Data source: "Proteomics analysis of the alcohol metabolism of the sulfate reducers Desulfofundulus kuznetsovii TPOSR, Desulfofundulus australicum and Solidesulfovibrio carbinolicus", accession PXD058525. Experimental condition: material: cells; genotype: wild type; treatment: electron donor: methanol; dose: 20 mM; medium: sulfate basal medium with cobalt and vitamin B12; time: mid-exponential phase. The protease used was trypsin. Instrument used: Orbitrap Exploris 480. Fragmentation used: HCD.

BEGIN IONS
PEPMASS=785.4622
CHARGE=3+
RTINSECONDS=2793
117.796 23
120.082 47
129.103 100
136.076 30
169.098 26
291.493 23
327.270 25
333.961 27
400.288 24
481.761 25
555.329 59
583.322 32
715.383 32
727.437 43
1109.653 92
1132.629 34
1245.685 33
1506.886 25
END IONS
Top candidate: GPNIAPLPPFGALPATIEAPVALK
Assignment confidence: tentative, 60%
Measured neutral mass: 2353.365 Da
Peak annotations:
129.103 y1-H2O
1109.653 y11
555.329 y11^2
120.082 imm. F
727.437 y7
1132.629 b12
1245.685 b13
583.322 PPFGAL internal
169.098 AP internal